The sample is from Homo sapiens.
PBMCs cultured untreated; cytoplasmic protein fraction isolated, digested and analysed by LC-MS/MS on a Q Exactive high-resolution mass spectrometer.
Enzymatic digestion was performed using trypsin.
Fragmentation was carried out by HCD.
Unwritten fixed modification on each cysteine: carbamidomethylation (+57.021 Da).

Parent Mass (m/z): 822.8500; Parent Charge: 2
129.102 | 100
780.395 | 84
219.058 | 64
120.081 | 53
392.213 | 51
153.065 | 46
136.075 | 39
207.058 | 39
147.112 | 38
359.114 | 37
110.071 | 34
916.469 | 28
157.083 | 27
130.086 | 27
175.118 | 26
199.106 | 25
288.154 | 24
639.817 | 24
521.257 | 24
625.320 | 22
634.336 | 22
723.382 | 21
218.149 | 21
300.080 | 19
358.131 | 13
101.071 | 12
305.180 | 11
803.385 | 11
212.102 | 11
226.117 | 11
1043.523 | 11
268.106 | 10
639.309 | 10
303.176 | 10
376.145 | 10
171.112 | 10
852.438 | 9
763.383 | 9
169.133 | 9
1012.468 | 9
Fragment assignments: y1 +K (147.112) | y2 +A (218.149) | y3 +S (305.180) | y4 +S (392.213) | y5 +E (521.257) | y6 +L (634.336) | y8 +AF (852.438) | y9 +C (1012.468) | y1-H2O (129.102) | y1-NH3 (130.086) | y3-NH3 (288.154) | Imm-Q (101.071) | Imm-F (120.081)
Potential peptides: {"(carb)-QWCNCAFLESSAK via the M+1 peak": 0.90}
PTMs: carbamylation on the N-terminus | Bonds covered: 8 of 12 | Organism: Homo sapiens | Measured neutral mass: 1643.685 Da (M+1 peak) | Order not fixed by the main ion series: Q1-N4, A6-F7